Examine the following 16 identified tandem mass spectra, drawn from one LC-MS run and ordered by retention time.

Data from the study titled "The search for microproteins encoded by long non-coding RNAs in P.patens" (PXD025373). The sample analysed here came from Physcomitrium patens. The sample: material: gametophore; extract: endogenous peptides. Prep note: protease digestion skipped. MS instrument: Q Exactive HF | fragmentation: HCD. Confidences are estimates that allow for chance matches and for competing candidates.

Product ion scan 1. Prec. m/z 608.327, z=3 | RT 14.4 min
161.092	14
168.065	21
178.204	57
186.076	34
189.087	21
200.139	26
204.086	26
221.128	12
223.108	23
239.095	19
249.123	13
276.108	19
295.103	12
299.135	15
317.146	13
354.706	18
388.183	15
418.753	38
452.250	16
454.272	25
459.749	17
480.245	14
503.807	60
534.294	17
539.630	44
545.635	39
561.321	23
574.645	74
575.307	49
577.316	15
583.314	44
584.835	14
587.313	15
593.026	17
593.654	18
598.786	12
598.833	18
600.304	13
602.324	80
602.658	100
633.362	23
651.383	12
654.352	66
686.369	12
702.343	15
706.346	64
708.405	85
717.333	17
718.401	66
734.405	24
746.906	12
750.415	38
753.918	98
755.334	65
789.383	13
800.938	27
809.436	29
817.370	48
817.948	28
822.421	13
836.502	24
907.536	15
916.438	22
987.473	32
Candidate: TSQAKADDVAKGAKKTFG, 99%
Explained intensity: 64%; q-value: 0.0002; Protein match: Uncharacterized protein (LOC112281944, A9RJU4); Position in protein: 193-210; Residues whose order the peaks leave open: A13-K14, F17-G18
Peak labels:
a2	161.09
b2	189.09
int(AK)	200.14
int(TF-28)	221.13
y2	223.11
int(TF)	249.12
b3-18	299.14
b3	317.15
y7^2+	354.71
b4	388.18
y8^2+	418.75
y4	452.25
y9^2+	454.27
y10^2+	503.81
y16^3+	545.64
y11^2+	561.32
y17^3+	574.65
b6	587.31
p-18^3+	602.32
p-17^3+	602.66
y6	651.38
y13^2+	654.35
b14^2+	686.37
b7	702.34
y7	708.41
y14^2+	718.40
b15^2+	750.42
y15^2+	753.92
b16^2+	800.94
y16-17^2+	809.44
b8	817.37
y16^2+	817.95
y8	836.50
y9	907.54
b9	916.44
b10	987.47

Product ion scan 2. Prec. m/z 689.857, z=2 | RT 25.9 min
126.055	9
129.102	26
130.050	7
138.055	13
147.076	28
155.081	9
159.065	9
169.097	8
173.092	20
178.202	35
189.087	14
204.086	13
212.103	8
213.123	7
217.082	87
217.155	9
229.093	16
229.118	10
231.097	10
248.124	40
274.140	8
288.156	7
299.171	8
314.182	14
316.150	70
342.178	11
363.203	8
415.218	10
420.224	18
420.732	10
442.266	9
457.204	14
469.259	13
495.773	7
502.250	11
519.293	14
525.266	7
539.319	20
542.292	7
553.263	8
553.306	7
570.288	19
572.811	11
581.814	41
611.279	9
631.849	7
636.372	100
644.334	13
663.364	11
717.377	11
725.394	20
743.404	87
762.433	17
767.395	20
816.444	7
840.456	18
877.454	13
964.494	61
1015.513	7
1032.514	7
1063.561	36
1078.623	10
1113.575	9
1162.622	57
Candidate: SEVVSDVKSTVTQ, 99%
Explained intensity: 44%; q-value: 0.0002; Protein match: Uncharacterized protein (LOC112279875, A9TBC1); Position in protein: 231-243; Residues whose order the peaks leave open: S1-E2, K8-T10
Peak labels:
y1-17	130.05
y1	147.08
a2	189.09
b2	217.08
int(EV)	229.12
y2-17	231.10
y2	248.12
a3	288.16
b3	316.15
b4	415.22
b5	502.25
y11-18^2+	572.81
y11^2+	581.81
y6	663.36
y7	762.43
y8	877.45
y9	964.49
b10	1032.51
y10	1063.56
b11-18	1113.58
y11	1162.62
Further peaks fit a co-eluting peptide: ATQTNKVPPPAGVV [z=2] - b2 173.09, y2 217.16, y5 442.27, y6 539.32, y7 636.37, b6 644.33, b7 743.40, b8 840.46, y11 1078.62

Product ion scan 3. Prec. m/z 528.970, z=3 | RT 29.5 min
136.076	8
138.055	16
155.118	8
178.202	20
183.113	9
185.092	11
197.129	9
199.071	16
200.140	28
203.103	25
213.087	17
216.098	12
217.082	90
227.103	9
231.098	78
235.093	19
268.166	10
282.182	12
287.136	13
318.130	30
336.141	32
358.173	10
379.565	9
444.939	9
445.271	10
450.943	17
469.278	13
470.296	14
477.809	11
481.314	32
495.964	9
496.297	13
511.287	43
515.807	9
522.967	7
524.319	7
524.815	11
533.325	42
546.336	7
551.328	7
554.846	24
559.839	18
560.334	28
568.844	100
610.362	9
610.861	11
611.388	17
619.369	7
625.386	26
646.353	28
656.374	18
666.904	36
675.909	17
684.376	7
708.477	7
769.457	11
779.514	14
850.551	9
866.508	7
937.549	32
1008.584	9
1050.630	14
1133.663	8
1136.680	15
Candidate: KAPALKVAASQAITES, 99%
Explained intensity: 61%; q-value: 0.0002; Protein match: LIM zinc-binding domain-containing protein (LOC112288995, A9SHN8); Position in protein: 176-191; Residues whose order the peaks leave open: K1-A2, P3-L5, K6-V7, S10-Q11, E15-S16
Peak labels:
b2-17	183.11
b2	200.14
int(TE-28)	203.10
int(TE-18)	213.09
int(SQ)	216.10
y2-18	217.08
int(TE)	231.10
y2	235.09
int(PAL)	282.18
int(ASQ)	287.14
y3-18	318.13
y3	336.14
int(AASQ)	358.17
b5	481.31
p-18^3+	522.97
b11-18^2+	524.32
b11-17^2+	524.82
b11^2+	533.33
b12-18^2+	559.84
b12-17^2+	560.33
b12^2+	568.84
b13^2+	625.39
b14-18^2+	666.90
b14^2+	675.91
y14-18^2+	684.38
b7	708.48
b8	779.51
b9	850.55
b12	1136.68

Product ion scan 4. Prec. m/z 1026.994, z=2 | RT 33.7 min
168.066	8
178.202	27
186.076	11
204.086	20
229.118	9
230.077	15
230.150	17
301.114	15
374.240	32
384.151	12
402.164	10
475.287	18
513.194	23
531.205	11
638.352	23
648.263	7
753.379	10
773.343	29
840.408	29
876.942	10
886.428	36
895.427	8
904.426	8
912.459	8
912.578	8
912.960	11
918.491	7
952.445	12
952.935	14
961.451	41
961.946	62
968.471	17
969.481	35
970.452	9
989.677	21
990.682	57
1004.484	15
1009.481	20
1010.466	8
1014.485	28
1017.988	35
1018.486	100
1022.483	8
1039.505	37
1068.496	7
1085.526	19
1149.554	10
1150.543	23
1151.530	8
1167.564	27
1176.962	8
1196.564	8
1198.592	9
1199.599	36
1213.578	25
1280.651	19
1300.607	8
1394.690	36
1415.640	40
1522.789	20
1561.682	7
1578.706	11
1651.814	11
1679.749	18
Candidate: DNATEKNIQAQSDYTKNL, 99%
Explained intensity: 78%; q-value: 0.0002; Protein match: Uncharacterized protein (LOC112290610, A0A2K1JN20); Position in protein: 158-175; Residues whose order the peaks leave open: none
Peak labels:
y2-17	229.12
b2	230.08
int(TK)	230.15
b3	301.11
y3	374.24
b4-18	384.15
b4	402.16
y4	475.29
b5-18	513.19
b5	531.21
y5	638.35
y6	753.38
b7	773.34
y7	840.41
y15^2+	876.94
b8	886.43
b16-18^2+	895.43
b16^2+	904.43
y16^2+	912.46
y16^2+ isotope	912.96
b17-18^2+	952.45
b17-17^2+	952.94
b17^2+	961.45
b17^2+ isotope	961.95
y8	968.47
y17^2+	969.48
b9	1014.49
p-18^2+	1017.99
p-17^2+	1018.49
y9-17	1022.48
y9	1039.51
b10-17	1068.50
b10	1085.53
y10-18	1149.55
y10-17	1150.54
y10	1167.56
b11-17	1196.56
b11	1213.58
y11	1280.65
b12	1300.61
y12	1394.69
b13	1415.64
y13	1522.79
b14-17	1561.68
b14	1578.71
b15	1679.75

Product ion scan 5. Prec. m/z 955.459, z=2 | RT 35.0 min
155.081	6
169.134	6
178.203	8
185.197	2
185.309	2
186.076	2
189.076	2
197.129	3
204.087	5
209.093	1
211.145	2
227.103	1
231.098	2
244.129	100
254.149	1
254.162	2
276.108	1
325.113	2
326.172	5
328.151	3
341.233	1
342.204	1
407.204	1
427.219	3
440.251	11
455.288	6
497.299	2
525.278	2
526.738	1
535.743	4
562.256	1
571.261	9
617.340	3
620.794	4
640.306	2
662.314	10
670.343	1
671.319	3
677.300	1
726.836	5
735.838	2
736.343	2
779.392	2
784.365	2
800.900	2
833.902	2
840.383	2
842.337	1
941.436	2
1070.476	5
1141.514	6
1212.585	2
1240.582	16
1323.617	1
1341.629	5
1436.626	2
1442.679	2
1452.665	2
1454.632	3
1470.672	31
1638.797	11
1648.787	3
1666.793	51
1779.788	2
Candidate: RPVGDDAETEAVTEPVPGA, 99%
Explained intensity: 86%; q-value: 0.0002; Protein match: Small ribosomal subunit protein eS1 (LOC112275360, A9SLV9); Position in protein: 245-263; Residues whose order the peaks leave open: R1-P2, V3-D5, A7-E8, P17-A19
Peak labels:
int(PG)	155.08
int(PV-28)	169.13
int(PV)	197.13
int(EP-18)	209.09
int(EP)	227.10
int(ET)	231.10
y3	244.13
int(PVG)	254.15
b2	254.16
int(EPV)	326.17
int(TEP)	328.15
int(VTEP)	427.22
y5	440.25
b5	525.28
b10-18^2+	526.74
b10^2+	535.74
b11-18^2+	562.26
b11^2+	571.26
b12^2+	620.79
b6	640.31
b13-18^2+	662.31
y7	670.34
b13^2+	671.32
b14-18^2+	726.84
b14^2+	735.84
b14^2+ isotope	736.34
b15^2+	784.37
b16^2+	833.90
b8	840.38
b9	941.44
b10	1070.48
b11	1141.51
a12	1212.59
b12	1240.58
b13-18	1323.62
b13	1341.63
a14	1442.68
b14-18	1452.67
b14	1470.67
a16	1638.80
b16-18	1648.79
b16	1666.79

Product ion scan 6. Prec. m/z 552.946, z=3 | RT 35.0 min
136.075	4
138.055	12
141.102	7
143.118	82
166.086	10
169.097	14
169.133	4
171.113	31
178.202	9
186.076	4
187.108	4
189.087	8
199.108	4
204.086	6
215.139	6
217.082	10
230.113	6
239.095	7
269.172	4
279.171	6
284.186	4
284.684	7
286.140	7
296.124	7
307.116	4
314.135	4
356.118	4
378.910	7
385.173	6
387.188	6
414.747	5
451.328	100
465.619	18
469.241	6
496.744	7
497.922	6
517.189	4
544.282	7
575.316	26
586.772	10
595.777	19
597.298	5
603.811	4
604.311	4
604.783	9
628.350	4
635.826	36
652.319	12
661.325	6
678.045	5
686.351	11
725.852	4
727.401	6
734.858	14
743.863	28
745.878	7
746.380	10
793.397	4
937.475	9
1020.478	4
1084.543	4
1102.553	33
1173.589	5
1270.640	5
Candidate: AVDTPAPAKSDHSTLF, 99%
Explained intensity: 50%; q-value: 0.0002; Protein match: Uncharacterized protein (LOC112275815, A9SVQ5); Position in protein: 111-126; Residues whose order the peaks leave open: P7-D11, H12-T14
Peak labels:
int(PA-28)	141.10
a2	143.12
y1	166.09
int(PA)	169.10
b2	171.11
int(ST)	189.09
int(TP)	199.11
int(TL)	215.14
int(DT)	217.08
y2	279.17
b3	286.14
int(DTP-18)	296.12
int(DTP)	314.14
int(DTPA)	385.17
b4	387.19
y5	604.31
y12^2+	635.83
y13^2+	686.35
y14-18^2+	734.86
y14^2+	743.86
b15^2+	746.38
y15^2+	793.40
y10-18	1084.54
y10	1102.55
y11	1173.59
y12	1270.64

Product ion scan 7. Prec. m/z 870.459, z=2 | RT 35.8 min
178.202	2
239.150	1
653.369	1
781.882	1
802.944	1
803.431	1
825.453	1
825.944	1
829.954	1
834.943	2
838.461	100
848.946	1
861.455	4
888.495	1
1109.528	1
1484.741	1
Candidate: VRVYLGAETTRSM[Oxidation]GLA, 90%
Explained intensity: 91%; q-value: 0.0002; Protein match: Photosystem I iron-sulfur center (psaC, Q6YXQ2); Position in protein: 65-80; Residues whose order the peaks leave open: V1-R2, V3-L5, G6-E8, T9-L15
Peak labels:
b2-17	239.15
b15^2+	825.94
p-64^2+	838.46
p-18^2+	861.46
b8	888.50
y11	1109.53
y14	1484.74

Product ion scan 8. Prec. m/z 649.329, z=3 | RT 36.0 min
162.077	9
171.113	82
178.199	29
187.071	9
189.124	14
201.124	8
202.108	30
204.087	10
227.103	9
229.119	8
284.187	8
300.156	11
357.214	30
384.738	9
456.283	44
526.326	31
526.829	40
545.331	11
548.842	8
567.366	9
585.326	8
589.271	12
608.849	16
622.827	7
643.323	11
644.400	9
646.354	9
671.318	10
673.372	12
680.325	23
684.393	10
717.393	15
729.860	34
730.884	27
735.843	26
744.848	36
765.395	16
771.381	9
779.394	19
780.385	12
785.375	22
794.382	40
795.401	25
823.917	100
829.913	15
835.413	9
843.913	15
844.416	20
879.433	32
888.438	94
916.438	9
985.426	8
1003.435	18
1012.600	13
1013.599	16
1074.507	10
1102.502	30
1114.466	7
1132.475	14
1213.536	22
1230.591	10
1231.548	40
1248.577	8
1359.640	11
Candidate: GLEGEDETRSVEVKEVVA, 99%
Explained intensity: 39%; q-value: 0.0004; Protein match: Uncharacterized protein (LOC112293385, A0A2K1J8J4); Position in protein: 2-19; Residues whose order the peaks leave open: G1-L2, T8-E12, K14-V16, V17-A18
Peak labels:
b2	171.11
y2	189.12
b3	300.16
int(EVK)	357.21
int(VEVK)	456.28
y5	545.33
y11^2+	608.85
p-18^3+	643.32
y6	644.40
y12^2+	673.37
y13^2+	730.88
y14^2+	795.40
y15^2+	823.92
b16^2+	879.43
y16^2+	888.44

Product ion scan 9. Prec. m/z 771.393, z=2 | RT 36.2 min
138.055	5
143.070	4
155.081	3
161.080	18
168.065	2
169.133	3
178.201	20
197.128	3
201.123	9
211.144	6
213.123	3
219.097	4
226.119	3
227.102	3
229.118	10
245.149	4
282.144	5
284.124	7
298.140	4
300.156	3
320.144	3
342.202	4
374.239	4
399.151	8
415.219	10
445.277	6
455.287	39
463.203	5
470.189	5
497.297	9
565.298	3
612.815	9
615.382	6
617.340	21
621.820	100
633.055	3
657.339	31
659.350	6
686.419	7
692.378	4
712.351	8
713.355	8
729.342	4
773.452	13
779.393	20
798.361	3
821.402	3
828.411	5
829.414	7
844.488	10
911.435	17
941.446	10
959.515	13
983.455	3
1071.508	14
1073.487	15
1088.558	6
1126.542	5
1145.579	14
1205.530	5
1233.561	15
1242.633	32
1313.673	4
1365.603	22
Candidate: EVAPGEDASAGIAGGLK, 99%
Explained intensity: 47%; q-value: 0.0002; Protein match: Uncharacterized protein (LOC112295310, A0A2K1J1L5); Position in protein: 1080-1096; Residues whose order the peaks leave open: E1-V2, G11-I12, G14-K17
Peak labels:
int(PG)	155.08
a2	201.12
int(APG)	226.12
b2	229.12
b3-18	282.14
int(PGE)	284.12
b3	300.16
y4	374.24
int(PGED)	399.15
y5	445.28
int(PGEDA)	470.19
y14-18^2+	612.82
y7	615.38
y14^2+	621.82
y15^2+	657.34
y8	686.42
y9	773.45
y10	844.49
y11	959.52
y12	1088.56
y13	1145.58
y14	1242.63
y15	1313.67
Further peaks fit a co-eluting peptide: DAKDAEVVPEAPVAE [z=2] - y2 219.10, y4 415.22, y7 712.35, b7 729.34, b8 828.41

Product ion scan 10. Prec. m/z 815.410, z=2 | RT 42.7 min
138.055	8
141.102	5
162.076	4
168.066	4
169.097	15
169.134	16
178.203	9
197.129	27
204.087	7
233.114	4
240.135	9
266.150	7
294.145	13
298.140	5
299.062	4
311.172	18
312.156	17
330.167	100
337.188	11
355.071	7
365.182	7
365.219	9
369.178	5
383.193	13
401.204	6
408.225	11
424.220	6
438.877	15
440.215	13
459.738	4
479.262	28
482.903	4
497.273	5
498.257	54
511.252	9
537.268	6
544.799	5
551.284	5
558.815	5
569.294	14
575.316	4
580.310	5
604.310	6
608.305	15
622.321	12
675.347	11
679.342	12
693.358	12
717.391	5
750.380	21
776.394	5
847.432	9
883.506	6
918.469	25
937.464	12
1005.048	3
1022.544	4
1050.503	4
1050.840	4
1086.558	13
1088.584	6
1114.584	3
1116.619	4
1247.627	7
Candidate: VPNPEAALSEATGFVQ, 99%
Explained intensity: 20%; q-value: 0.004; Protein match: Uncharacterized protein (LOC112279875, A9TBC1); Position in protein: 212-227; Residues whose order the peaks leave open: V1-P2, L8-E10, T12-Q16
Peak labels:
a2	169.13
b2	197.13
b3-17	294.15
b3	311.17
b4	408.23
b5	537.27
y5	551.28
a6	580.31
y6-18	604.31
b6	608.31
y6	622.32
b7	679.34

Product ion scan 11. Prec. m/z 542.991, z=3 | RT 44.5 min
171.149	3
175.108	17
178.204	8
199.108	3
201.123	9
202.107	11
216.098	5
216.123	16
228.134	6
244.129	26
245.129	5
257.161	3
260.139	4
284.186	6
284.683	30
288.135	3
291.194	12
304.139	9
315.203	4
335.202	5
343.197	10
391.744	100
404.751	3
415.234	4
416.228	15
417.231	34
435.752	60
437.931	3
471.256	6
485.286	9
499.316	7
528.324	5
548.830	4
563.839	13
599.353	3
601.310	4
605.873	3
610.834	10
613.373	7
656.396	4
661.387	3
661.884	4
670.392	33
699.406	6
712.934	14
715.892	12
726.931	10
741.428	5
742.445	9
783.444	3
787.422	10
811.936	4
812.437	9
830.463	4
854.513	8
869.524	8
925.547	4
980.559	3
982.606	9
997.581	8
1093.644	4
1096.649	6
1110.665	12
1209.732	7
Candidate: SGVVQKPTKPFVAIVG, 90%
Explained intensity: 17%; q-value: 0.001; Residues whose order the peaks leave open: S1-V3, P7-K9, P10-A13, V15-G16
Peak labels:
y2	175.11
b3	244.13
a4	315.20
b4	343.20
b5	471.26
b6	599.35
b13-18^2+	661.39
b13-18^2+ isotope	661.88
b13^2+	670.39
b14^2+	726.93
b9	925.55

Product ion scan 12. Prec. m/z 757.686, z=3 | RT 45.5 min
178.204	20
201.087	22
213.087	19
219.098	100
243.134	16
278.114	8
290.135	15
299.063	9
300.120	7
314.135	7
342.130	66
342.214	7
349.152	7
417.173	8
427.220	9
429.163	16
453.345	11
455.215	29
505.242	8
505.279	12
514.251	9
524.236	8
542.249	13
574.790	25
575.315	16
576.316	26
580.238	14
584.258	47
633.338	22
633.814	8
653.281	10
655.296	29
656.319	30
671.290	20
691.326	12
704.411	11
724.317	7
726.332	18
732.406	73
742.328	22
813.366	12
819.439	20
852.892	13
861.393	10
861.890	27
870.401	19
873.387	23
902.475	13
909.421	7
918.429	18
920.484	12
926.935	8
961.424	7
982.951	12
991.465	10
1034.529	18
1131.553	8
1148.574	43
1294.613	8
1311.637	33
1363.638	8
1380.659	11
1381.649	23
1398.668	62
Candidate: KVNYAGVSTNNYSPDELEAAE, 99%
Explained intensity: 80%; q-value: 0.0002; Residues whose order the peaks leave open: K1-N3, P14-E16, A20-E21
Peak labels:
y2-18	201.09
int(PD)	213.09
y2	219.10
int(EL)	243.13
int(NY)	278.11
y3	290.14
int(SPD)	300.12
int(PDE)	342.13
b3	342.21
int(NYA)	349.15
int(STNN)	417.17
int(SPDE)	429.16
int(PDEL)	455.22
b4	505.28
y5-18	514.25
b11^2+	574.79
b5	576.32
int(PDELE)	584.26
b6	633.34
int(PDELEA)	655.30
b12^2+	656.32
b13-17^2+	691.33
a7	704.41
b7	732.41
b8	819.44
b16-18^2+	861.39
b16-17^2+	861.89
b16^2+	870.40
y8	873.39
b9-18	902.48
b17-17^2+	918.43
b9	920.48
b17^2+	926.94
b18-17^2+	982.95
b18^2+	991.47
b10	1034.53
b11-17	1131.55
b11	1148.57
b12-17	1294.61
b12	1311.64
b13-18	1380.66
b13-17	1381.65
b13	1398.67

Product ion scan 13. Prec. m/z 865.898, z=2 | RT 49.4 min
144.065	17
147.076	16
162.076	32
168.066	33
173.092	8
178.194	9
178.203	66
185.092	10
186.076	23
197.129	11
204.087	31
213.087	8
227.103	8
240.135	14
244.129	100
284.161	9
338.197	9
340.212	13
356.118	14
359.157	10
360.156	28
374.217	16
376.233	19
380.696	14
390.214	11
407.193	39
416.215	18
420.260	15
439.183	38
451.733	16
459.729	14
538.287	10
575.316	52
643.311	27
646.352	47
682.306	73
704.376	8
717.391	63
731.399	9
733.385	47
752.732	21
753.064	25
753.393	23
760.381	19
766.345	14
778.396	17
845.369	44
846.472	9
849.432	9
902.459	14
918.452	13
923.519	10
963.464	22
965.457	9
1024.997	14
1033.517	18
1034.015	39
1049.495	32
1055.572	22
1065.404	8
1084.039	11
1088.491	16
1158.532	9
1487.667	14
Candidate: SPVPFDPPPDPPEDPQ, 90%
Explained intensity: 29%; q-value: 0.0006; Protein match: Mesoderm development candidate 2 (LOC112291026, A0A2K1JG51); Position in protein: 58-73; Residues whose order the peaks leave open: S1-P2, P4-D6, P7-D10, P11-E13
Peak labels:
y1	147.08
b2	185.09
y2-17	227.10
y2	244.13
b3	284.16
y3	359.16
int(PFD)	360.16
int(DPPP)	407.19
int(DPPE)	439.18
b6	643.31
y6	682.31
b10	1049.50
y10	1088.49
b14	1487.67

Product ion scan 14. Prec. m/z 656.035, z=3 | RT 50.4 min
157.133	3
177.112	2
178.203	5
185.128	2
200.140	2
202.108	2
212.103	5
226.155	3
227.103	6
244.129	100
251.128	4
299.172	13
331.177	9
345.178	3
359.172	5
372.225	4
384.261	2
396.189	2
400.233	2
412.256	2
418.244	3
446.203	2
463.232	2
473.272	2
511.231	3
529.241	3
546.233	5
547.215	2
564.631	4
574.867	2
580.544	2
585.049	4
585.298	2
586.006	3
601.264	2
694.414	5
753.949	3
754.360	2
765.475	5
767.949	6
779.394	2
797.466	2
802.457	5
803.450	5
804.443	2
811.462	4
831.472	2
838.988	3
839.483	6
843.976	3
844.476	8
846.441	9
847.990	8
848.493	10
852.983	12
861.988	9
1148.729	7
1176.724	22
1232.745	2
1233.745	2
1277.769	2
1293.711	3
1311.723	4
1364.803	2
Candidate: ALNLPRKLNGVPGGFSTPQ, 90%
Explained intensity: 57%; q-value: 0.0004; Protein match: Uncharacterized protein (PHYPA_011279, A0A2K1K6H3); Position in protein: 128-146; Residues whose order the peaks leave open: A1-L2, P5-V11, P12-G14, P18-Q19
Peak labels:
a2	157.13
b2	185.13
int(PGG)	212.10
y2-17	227.10
y2	244.13
b3	299.17
y3	345.18
int(PGGF)	359.17
a4	384.26
b4	412.26
int(PGGFS)	446.20
b14^2+	694.41
b15^2+	767.95
b16-18^2+	802.46
b16^2+	811.46
b17-18^2+	852.98
b17^2+	861.99
a11	1148.73
b11	1176.72

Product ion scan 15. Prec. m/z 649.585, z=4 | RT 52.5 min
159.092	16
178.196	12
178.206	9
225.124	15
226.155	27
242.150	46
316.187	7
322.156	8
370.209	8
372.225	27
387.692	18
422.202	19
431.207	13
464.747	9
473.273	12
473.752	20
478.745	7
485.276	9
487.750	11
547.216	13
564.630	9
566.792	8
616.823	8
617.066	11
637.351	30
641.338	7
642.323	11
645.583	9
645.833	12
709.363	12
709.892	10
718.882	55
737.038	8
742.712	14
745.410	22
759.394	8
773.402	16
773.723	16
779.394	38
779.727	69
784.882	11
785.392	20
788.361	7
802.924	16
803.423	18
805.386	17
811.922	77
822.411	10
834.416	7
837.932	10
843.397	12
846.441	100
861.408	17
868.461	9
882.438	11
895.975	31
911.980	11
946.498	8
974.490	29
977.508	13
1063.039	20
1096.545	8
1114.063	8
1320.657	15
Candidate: LQQTGNYVSDAFNRAKETVTPKQ, 99%
Explained intensity: 36%; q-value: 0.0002; Protein match: Uncharacterized protein (LOC112289950, A9SU25); Position in protein: 168-190; Residues whose order the peaks leave open: L1-Q2, G5-N6, F12-V19, P21-Q23
Peak labels:
b2-17	225.12
b2	242.15
b3	370.21
y3	372.23
y4	473.27
y15^3+	564.63
b6	642.32
y12^2+	709.89
y20^3+	742.71
y13^2+	745.41
y21^3+	785.39
b7-17	788.36
y14^2+	802.92
y14^2+ isotope	803.42
b7	805.39
y15-17^2+	837.93
y15^2+	846.44
y16^2+	895.98
y17^2+	977.51
y19^2+	1063.04

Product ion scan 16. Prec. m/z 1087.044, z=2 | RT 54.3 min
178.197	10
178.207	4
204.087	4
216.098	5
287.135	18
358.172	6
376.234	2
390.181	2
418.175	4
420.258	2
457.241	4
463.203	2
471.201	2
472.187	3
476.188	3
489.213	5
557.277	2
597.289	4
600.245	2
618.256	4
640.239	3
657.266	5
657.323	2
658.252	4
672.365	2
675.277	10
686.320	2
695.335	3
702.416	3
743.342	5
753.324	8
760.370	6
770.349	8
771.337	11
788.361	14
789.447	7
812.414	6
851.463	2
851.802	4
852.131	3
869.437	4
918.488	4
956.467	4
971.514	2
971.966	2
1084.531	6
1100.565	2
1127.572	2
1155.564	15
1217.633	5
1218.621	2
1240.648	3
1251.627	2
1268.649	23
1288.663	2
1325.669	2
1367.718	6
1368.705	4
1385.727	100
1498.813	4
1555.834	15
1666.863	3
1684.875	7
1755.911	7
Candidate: TNAMAEGLPAEGLESKGSQAIV, 99%
Explained intensity: 65%; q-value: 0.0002; Protein match: Peptidase S54 rhomboid domain-containing protein (LOC112278528, A9TNZ0); Position in protein: 290-311; Residues whose order the peaks leave open: T1-N2, E11-L13, K16-A20, I21-V22
Peak labels:
b2	216.10
b3	287.14
a4	390.18
b4	418.18
b5-18	471.20
b5-17	472.19
b5	489.21
int(PAEGLE)	597.29
b6-18	600.25
b6	618.26
b7-18	657.27
b7-17	658.25
b7	675.28
y7	702.42
a8	760.37
b8-18	770.35
b8-17	771.34
b8	788.36
y8	789.45
y9	918.49
b20^2+	971.97
y12	1217.63
y13	1288.66
y14-18	1367.72
y14-17	1368.71
y14	1385.73
y15	1498.81
y16	1555.83
y17-18	1666.86
y17	1684.88
y18	1755.91